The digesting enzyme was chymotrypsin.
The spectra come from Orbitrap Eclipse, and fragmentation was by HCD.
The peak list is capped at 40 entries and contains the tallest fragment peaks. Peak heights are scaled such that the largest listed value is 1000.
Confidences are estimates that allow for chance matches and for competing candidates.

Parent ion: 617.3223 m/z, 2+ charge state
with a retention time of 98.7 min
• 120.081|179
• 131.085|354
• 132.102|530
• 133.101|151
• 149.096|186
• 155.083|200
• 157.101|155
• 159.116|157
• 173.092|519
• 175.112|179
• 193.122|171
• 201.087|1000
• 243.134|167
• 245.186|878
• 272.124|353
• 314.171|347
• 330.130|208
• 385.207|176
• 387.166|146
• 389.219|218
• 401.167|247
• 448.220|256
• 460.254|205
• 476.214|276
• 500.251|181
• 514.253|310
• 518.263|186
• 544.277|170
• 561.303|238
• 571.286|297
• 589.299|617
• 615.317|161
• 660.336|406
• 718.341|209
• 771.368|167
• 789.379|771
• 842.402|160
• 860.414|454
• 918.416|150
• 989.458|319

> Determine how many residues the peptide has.
Its length is 12 residues.

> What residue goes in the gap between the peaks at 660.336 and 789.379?
The residue mass of glutamate (E) is 129.043, which matches the gap of 129.043.

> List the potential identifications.
#1 AEAGFLAEAELL [high, 99%]

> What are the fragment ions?
120.081 imm(F) | 132.102 y1 | 173.092 a2 | 201.087 b2 | 243.134 int. EL | 245.186 y2 | 272.124 b3 | 314.171 int. LAE | 330.130 int. EAE | 385.207 int. LAEA | 389.219 int. AGFL | 401.167 int. AEAE | 448.220 a5 | 476.214 b5 | 561.303 a6 | 571.286 b6-H2O | 589.299 b6 | 660.336 b7 | 771.368 b8-H2O | 789.379 b8 | 842.402 b9-H2O | 860.414 b9 | 989.458 b10

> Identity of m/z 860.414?
m/z 860.414 is identified as b9, representing the first 9 residues (AEAGFLAEA), charge 1+.

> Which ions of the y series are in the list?
y1 and y2.

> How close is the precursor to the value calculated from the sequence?
Taking 617.3217 as the calculated m/z, the error equals +1.0 ppm.

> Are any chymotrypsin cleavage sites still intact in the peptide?
3 missed, following F5, L6 and L11.